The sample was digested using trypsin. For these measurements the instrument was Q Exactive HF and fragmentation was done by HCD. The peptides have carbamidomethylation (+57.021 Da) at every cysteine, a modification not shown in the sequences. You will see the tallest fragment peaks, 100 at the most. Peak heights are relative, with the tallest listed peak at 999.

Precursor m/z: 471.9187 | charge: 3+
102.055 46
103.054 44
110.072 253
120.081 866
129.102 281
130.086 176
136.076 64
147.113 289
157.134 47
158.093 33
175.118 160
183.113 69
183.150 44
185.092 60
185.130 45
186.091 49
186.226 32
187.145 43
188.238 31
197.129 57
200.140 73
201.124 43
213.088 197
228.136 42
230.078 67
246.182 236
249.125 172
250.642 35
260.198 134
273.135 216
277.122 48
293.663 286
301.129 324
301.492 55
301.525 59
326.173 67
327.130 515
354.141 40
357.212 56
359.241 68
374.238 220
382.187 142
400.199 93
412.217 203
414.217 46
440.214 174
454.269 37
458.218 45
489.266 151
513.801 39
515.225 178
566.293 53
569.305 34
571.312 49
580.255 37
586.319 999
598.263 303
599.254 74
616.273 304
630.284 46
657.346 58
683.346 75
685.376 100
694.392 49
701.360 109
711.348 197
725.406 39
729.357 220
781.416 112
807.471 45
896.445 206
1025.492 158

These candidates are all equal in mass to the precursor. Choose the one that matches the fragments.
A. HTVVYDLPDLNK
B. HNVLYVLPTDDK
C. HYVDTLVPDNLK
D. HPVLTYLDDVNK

It's C: HYVDTLVPDNLK.

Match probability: 0.99
Marked peaks: y1 147.113, y2 260.198, y3 374.238, y4 489.266, y5 586.319, y5^2 293.663, b2 301.129, b3 400.199, b4 515.225, b5 616.273, b6 729.357, y1-H2O 129.102, y1-NH3 130.086, y3-NH3 357.212, b3-H2O 382.187, b5-H2O 598.263, b6-H2O 711.348, a2 273.135, a6 701.360, internal-PD-CO 185.092, internal-VP 197.129, internal-NL-CO 200.140, internal-PD 213.088, internal-NL 228.136, internal-DN 230.078, internal-PDN 327.130, internal-PDNL 440.214, immonium H 110.072, immonium Y 136.076